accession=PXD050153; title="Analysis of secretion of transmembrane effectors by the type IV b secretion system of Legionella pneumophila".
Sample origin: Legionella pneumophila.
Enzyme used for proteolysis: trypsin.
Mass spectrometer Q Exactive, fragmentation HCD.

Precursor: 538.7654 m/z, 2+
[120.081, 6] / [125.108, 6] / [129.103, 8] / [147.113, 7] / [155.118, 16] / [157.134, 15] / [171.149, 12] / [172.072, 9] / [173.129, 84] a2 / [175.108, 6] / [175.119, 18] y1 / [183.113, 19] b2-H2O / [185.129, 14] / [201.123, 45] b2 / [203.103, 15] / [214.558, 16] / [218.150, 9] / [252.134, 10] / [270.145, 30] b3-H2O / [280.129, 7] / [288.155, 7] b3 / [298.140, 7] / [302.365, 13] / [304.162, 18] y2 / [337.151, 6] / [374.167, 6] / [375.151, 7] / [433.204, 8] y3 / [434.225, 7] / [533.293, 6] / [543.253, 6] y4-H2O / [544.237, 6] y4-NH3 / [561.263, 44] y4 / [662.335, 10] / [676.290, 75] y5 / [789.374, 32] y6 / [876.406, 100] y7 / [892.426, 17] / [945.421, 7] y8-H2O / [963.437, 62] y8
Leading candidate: LSSLDQEQ(deam)R
Reliability: almost certain
Also possible: none in contention
PTMs: deamidation on Q8; Chemical formula: C43H73N13O19; Mass error: +1.6 ppm; Bond coverage: 8 of 8; Neutral mass: 1075.516 Da